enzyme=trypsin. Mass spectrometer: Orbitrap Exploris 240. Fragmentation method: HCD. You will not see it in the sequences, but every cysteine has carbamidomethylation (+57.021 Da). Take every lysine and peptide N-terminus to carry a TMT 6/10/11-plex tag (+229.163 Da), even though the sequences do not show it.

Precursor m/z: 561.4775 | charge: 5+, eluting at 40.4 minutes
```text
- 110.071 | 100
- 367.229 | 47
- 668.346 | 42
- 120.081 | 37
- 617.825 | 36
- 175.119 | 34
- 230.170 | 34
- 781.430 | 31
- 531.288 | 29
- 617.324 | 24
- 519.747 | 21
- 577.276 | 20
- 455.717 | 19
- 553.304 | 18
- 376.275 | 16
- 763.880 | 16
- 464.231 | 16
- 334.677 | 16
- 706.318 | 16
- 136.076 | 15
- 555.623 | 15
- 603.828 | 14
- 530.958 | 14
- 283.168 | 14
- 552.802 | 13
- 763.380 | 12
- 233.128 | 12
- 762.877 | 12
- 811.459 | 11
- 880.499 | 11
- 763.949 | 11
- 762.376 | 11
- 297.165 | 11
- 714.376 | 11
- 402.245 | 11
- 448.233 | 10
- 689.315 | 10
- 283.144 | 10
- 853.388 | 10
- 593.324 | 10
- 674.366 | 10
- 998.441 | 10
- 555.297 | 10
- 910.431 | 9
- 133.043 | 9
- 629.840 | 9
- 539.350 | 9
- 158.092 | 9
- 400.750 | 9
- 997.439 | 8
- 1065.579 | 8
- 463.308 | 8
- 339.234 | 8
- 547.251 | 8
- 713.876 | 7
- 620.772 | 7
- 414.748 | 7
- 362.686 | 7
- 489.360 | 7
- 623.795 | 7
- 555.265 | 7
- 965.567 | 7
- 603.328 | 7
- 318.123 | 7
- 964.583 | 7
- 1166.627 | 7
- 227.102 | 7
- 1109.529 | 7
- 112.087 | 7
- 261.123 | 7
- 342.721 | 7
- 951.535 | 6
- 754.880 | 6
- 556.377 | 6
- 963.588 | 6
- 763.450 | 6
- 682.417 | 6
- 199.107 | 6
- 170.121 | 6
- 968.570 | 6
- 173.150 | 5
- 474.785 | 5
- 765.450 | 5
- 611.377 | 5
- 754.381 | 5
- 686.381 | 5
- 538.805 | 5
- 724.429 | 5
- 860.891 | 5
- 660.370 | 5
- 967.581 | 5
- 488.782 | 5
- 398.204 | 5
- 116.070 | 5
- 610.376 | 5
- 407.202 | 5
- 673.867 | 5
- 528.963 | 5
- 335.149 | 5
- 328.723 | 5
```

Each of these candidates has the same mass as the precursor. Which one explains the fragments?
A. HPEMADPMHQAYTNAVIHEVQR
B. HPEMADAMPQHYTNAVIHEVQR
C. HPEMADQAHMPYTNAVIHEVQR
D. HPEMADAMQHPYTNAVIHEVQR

HPEMADQAHMPYTNAVIHEVQR, candidate C. Match counts for b and y ions: 17 for A, 17 for B, 23 for C and 19 for D.

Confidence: confident, 99%
Identified fragments: 110.071 [Imm-H]; 367.229 [b1]; 668.346 [y5]; 175.119 [y1]; 230.170 [cleaved tag]; 781.430 [y6]; 531.288 [y4]; 519.747 [b7++]; 455.717 [b6++]; 334.677 [y5++]; 136.076 [Imm-Y]; 233.128 [internal PY-CO]; 880.499 [y7]; 297.165 [b3++]; 714.376 [y12++ M+1]; 402.245 [y3]; 689.315 [b10++]; 593.324 [b3]; 910.431 [b6]; 158.092 [y1-NH3]; 1065.579 [y9]; 339.234 [a1]; 547.251 [internal PYTNA]; 713.876 [y12++]; 362.686 [b4++]; 623.795 [b9++]; 555.265 [b8++]; 1166.627 [y10]; 227.102 [internal PE]; 1109.529 [b8]; 112.087 [Imm-R-NH3]; 261.123 [internal PY]; 951.535 [y8]; 199.107 [internal PE-CO]; 860.891 [b13-H2O++]; 398.204 [b5++]
Probable second peptide in the scan: RGLQGSFEELCR [z=3] - 335.149 [y2]; 448.233 [y3]; 556.377 [b3]; 577.276 [y4]; 706.318 [y5]; 853.388 [y6]; 997.439 [y8]